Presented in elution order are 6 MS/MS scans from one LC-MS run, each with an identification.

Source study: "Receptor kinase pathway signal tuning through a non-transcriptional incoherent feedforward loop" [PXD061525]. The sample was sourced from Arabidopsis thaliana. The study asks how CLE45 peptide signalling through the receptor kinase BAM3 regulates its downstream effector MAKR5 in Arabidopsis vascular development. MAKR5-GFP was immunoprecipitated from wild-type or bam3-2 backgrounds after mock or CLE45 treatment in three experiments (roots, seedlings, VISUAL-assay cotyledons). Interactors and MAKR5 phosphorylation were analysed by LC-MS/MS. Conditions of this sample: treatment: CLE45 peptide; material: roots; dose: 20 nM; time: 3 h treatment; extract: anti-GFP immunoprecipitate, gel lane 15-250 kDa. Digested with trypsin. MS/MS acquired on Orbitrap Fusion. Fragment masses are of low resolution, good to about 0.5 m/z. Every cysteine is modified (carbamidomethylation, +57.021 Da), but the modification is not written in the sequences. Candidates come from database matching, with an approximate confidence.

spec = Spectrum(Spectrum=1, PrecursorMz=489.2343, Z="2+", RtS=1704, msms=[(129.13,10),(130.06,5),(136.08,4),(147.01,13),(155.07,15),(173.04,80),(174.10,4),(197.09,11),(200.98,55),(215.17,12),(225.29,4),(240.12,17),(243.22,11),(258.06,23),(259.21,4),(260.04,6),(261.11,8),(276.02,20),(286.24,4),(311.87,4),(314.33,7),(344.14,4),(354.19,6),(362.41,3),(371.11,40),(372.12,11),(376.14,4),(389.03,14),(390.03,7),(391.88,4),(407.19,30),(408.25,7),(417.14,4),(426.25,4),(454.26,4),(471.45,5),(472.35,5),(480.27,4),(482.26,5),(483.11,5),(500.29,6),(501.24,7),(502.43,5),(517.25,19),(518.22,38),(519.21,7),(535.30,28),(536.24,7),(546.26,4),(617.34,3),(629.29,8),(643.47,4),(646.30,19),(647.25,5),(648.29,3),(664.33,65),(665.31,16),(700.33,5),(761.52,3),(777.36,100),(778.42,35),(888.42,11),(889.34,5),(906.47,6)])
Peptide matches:
- AEIEQMEK (0.99)
Mass error: +0.5 ppm
Intensity explained: 69%
Matched peaks:
129.13	y1-H2O
147.01	y1
173.04	a2
200.98	b2
258.06	y2-H2O
276.02	y2
286.24	a3
314.33	b3
389.03	y6++ or y3-H2O
407.19	y3
408.25	y3 isotope
517.25	y4-H2O
518.22	y4-NH3
519.21	y4-NH3 isotope
535.30	y4
536.24	y4 isotope
646.30	y5-H2O
664.33	y5
665.31	y5 isotope
777.36	y6
778.42	y6 isotope
888.42	y7-H2O
906.47	y7

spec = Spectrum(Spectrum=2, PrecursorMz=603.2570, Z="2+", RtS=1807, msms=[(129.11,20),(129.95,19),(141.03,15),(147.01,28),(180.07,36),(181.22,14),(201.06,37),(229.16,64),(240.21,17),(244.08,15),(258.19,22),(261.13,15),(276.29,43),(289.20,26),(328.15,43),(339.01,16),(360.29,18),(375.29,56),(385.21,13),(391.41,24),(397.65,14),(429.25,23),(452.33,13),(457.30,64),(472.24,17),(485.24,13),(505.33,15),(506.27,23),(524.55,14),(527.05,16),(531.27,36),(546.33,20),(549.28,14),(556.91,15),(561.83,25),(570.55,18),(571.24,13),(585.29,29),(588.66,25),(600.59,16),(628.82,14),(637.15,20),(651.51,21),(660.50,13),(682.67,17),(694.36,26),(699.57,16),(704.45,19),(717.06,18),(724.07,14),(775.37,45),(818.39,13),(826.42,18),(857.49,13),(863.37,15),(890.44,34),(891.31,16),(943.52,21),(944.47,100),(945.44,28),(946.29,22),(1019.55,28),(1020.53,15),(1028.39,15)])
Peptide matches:
- ADEDDNWAAAK (0.90)
Mass error: -0.2 ppm
Intensity explained: 17%
Matched peaks:
129.11	y1-H2O
147.01	y1
289.20	y3
360.29	y4
546.33	y5
660.50	y6
775.37	y7
890.44	y8
891.31	y8 isotope
1019.55	y9
1020.53	y9 isotope

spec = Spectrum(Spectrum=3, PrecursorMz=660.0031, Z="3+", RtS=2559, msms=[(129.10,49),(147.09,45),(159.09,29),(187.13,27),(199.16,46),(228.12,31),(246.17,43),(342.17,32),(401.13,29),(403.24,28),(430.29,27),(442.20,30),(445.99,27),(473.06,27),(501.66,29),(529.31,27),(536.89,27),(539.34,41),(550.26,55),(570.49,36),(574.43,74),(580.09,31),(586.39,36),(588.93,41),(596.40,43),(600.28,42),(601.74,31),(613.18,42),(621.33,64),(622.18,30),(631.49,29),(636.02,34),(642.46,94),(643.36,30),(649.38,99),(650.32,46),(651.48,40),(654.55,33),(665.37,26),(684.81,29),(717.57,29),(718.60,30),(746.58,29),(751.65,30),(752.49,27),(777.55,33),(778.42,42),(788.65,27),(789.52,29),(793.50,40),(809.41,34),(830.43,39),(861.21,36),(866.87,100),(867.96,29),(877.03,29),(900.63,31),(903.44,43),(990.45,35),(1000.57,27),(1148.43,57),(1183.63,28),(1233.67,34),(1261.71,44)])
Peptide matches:
- RMDFVPDESAIKIDDVK (0.99)
Mass error: -0.1 ppm
Intensity explained: 39%
Matched peaks:
129.10	a1 or y1-H2O
147.09	y1
228.12	y2-H2O
246.17	y2
403.24	b3
501.66	b13+++
539.34	b9++
550.26	b4
631.49	b11++
649.38	b5
650.32	b5 isotope
665.37	y12++
717.57	y6
746.58	b6
788.65	y14++
809.41	b14++
830.43	y7
861.21	b7
866.87	b15++
990.45	b8
1148.43	b10
1261.71	b11

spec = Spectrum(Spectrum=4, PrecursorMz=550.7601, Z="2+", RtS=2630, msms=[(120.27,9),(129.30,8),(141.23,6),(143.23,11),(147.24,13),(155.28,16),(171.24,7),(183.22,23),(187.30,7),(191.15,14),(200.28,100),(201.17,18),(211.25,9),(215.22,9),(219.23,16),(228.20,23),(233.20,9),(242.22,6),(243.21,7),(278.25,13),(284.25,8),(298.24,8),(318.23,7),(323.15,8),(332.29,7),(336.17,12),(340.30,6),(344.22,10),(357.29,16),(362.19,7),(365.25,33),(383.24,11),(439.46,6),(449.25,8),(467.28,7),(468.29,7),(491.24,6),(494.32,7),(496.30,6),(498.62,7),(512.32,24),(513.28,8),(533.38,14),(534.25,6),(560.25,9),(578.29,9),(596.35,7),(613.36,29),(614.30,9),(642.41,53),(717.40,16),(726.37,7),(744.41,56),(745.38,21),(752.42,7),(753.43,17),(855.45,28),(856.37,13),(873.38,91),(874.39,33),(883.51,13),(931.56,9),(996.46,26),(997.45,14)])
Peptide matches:
- NLEMTFSMK (0.99)
Mass error: +1.3 ppm
Intensity explained: 54%
Matched peaks:
120.27	Imm-F
129.30	y1-H2O
147.24	y1
200.28	a2
211.25	b2-NH3
228.20	b2
278.25	y2
298.24	y5-H2O++
340.30	b3-NH3
357.29	b3
365.25	y3
494.32	y4-H2O
512.32	y4
513.28	y4 isotope
596.35	y5-NH3
613.36	y5
614.30	y5 isotope
726.37	y6-H2O
744.41	y6
745.38	y6 isotope
855.45	y7-H2O
873.38	y7
874.39	y7 isotope

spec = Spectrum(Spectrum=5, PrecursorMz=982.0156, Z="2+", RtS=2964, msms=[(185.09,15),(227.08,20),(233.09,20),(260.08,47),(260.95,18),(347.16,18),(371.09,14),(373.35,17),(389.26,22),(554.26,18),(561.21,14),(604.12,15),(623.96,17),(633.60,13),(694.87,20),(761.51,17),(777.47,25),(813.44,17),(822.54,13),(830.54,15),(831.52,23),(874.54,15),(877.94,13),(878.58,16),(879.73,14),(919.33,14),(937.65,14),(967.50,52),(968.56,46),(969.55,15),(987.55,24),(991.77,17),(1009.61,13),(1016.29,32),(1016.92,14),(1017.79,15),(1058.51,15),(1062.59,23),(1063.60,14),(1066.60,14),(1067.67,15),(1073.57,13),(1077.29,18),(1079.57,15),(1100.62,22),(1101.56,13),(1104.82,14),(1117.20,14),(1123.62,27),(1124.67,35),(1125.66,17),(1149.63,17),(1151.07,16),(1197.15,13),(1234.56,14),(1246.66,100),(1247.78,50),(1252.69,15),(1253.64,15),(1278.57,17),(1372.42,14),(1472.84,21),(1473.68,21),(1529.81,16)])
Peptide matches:
- MQSSGPEPSAITYQIILK (0.99)
Mass error: +1.7 ppm
Intensity explained: 31%
Matched peaks:
260.08	b2 or y2
347.16	b3
373.35	y3
623.96	y11++
777.47	y6
878.58	y7
1062.59	y9
1063.60	y9 isotope
1149.63	y10
1246.66	y11
1247.78	y11 isotope
1472.84	y13
1473.68	y13 isotope
1529.81	y14

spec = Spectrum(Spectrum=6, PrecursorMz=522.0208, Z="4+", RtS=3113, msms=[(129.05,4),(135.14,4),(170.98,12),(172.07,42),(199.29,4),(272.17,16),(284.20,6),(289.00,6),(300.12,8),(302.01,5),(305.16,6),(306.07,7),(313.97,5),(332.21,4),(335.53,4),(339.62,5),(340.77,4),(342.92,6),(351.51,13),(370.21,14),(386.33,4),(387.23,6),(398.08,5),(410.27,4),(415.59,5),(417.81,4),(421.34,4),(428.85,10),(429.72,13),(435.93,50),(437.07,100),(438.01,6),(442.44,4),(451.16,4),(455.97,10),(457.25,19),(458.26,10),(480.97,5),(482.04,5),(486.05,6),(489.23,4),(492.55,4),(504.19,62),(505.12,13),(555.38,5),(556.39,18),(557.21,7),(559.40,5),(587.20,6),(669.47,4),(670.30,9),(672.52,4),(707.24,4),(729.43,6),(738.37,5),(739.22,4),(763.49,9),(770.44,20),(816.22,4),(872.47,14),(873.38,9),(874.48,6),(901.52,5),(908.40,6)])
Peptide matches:
- AGELSAAEIDNLMTIVANPR (0.90)
Mass error: -1.5 ppm
Intensity explained: 15%
Matched peaks:
129.05	b2
272.17	y2
457.25	y4
556.39	y5
557.21	y5 isotope
669.47	y6
729.43	b8
770.44	y7
901.52	y8